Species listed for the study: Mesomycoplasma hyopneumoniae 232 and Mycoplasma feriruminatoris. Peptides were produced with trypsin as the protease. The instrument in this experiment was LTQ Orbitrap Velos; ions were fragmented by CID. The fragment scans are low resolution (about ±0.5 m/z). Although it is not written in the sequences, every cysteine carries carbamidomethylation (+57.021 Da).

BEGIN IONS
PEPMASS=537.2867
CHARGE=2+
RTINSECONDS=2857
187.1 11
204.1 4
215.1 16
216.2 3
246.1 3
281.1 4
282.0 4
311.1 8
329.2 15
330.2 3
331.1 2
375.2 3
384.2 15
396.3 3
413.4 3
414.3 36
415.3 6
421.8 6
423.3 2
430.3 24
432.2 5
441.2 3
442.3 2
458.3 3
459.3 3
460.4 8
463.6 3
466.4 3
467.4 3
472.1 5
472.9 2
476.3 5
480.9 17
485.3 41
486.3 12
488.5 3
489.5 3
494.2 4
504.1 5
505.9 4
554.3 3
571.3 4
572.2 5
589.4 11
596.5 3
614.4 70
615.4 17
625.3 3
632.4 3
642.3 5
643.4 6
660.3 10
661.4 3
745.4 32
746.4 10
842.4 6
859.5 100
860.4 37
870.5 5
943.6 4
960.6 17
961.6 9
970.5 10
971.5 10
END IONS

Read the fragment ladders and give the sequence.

Precursor neutral mass is 1072.559 Da (m/z 537.2867, charge state 2+).

From a start of water plus a proton (19.018), the y ions read from the C-terminal end:
y2 204.1: +185.1 = maybe A + N, or G + K/Q; order not shown
y4 414.3: +210.2 = maybe L/I + P; order not shown
y5 485.3: +71.0 = A
y6 614.4: +129.1 = E
y7 745.4: +131.0 = M
y8 859.5: +114.1 = N
y9 960.6: +101.1 = T
Remaining mass between the last y ion and MH+: 113.0 = L/I

From the N-terminus, the b series, with one proton (1.007) as its origin:
b2 215.1: +214.1 = maybe D + V, or L/I + T; order not shown
b3 329.2: +114.1 = N
b4 460.4: +131.2 = M
b5 589.4: +129.0 = E
b6 660.3: +70.9 = A
b8 870.5: +210.2 = maybe L/I + P; order not shown
(MH+ - H2O) less the final b ion: 185.1 = maybe A + N, or G + K/Q; order not shown

The steps fix LTNMEA[210.2 Da][185.1 Da], where a mass stands for residues that they leave open. L stands for leucine or isoleucine, which have the same mass.

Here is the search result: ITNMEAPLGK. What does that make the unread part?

- PL: calculated 210.137, observed 210.2
- GK: calculated 185.116, observed 185.1
Its calculated mass is 1072.559 Da, and the precursor gives 1072.559.

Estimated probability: 99%
Identified fragments: 859.5 is y8 | 614.4 is y6 | 485.3 is y5 | 860.4 is y8+i | 414.3 is y4 | 745.4 is y7 | 430.3 is y8^2 | 960.6 is y9 | 480.9 is y9^2 | 615.4 is y6+i | 215.1 is b2 | 329.2 is b3 | 486.3 is y5+i | 589.4 is b5 | 187.1 is a2 or y2-NH3 | 660.3 is b6 | 746.4 is y7+i | 961.6 is y9+i | 460.4 is b4 | 311.1 is b3-H2O | 415.3 is y4+i | 870.5 is b8 | 432.2 is a4 | 642.3 is b6-H2O | 572.2 is b5-NH3 | 943.6 is y9-NH3 | 571.3 is b5-H2O | 204.1 is y2 | 661.4 is b6+i | 467.4 is y5-H2O | 396.3 is y4-H2O